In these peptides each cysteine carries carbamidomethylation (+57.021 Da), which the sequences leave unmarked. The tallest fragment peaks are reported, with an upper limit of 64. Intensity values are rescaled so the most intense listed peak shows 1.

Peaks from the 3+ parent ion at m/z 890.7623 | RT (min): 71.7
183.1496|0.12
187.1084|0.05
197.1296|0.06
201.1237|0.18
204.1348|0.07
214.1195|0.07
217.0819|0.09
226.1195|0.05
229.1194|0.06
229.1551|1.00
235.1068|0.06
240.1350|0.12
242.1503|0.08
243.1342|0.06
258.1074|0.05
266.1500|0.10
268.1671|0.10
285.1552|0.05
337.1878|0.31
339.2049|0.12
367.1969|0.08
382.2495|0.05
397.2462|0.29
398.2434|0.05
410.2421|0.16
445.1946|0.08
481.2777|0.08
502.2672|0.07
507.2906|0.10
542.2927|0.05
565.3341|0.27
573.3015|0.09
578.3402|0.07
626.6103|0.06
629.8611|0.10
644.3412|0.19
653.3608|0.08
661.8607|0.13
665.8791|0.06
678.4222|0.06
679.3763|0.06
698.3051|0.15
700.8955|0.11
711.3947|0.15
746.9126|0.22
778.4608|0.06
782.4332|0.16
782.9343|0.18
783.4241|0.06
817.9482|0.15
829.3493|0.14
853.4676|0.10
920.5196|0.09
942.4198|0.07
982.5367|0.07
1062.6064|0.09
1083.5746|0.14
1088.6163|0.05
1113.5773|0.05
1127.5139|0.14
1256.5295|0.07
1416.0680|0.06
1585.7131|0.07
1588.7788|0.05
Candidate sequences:
1. TVEDVELWLSEIEGQLMSEDYGK	0.90
Mods: none; Matched intensity: 15%; Backbone bonds with an ion: 10 of 22
Ion assignments:
m/z 201.1237: b2+
m/z 698.3051: y6+
m/z 1127.5139: y10+
m/z 829.3493: y7+
m/z 445.1946: b4+
m/z 367.1969: y3+
m/z 204.1348: y2+
m/z 942.4198: y8+
m/z 1585.7131: y14+
m/z 1256.5295: y11+
m/z 187.1084: y2-NH3+

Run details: Enzyme used for proteolysis: trypsin. The instrument was Q Exactive HF.